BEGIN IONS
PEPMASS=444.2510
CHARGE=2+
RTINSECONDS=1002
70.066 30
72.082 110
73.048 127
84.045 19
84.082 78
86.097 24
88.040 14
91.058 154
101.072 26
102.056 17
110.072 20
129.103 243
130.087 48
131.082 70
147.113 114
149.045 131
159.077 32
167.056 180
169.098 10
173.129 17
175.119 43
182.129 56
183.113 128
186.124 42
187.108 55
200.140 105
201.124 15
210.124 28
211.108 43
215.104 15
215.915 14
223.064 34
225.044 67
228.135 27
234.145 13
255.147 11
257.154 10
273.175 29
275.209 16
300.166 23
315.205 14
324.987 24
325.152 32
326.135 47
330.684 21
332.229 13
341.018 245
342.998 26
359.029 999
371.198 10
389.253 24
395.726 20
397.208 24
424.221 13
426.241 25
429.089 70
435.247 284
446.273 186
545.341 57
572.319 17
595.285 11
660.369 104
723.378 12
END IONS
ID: QVDVGGGKK
Confidence: 99%
Modifications: none
Monoisotopic mass: 886.4872 Da
Precursor error: +0.2 ppm
Matched intensity: 39%
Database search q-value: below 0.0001
Neutral mass: 886.487 Da
Explained peaks: 147.11 is y1; 275.21 is y2; 332.23 is y3; 389.25 is y4; 446.27 is y5; 545.34 is y6; 273.18 is y6^2; 660.37 is y7; 330.68 is y7^2; 228.14 is b2; 371.20 is b8^2; 129.10 is y1-H2O; 130.09 is y1-NH3; 315.21 is y3-NH3; 210.12 is b2-H2O; 211.11 is b2-NH3; 325.15 is b3-H2O; 326.14 is b3-NH3; 424.22 is b4-H2O; 595.29 is b7-H2O; 723.38 is b8-H2O; 101.07 is a1; 200.14 is a2; 435.25 is precursor-H2O^2; 300.17 is int(GGGK); 72.08 is imm. V; 84.05 is imm. Q-NH3; 84.08 is imm. K-NH3; 88.04 is imm. D

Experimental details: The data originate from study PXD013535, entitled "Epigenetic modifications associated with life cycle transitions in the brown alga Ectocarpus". Sampled organism(s): Ectocarpus siliculosus. Sample conditions: strain: Ec32; material: histones from isolated nuclei; extract: acid-extracted histones, SDS-PAGE gel band, protease digest. Digestion: trypsin. Note that the data were acquired on Q Exactive HF-X with HCD fragmentation.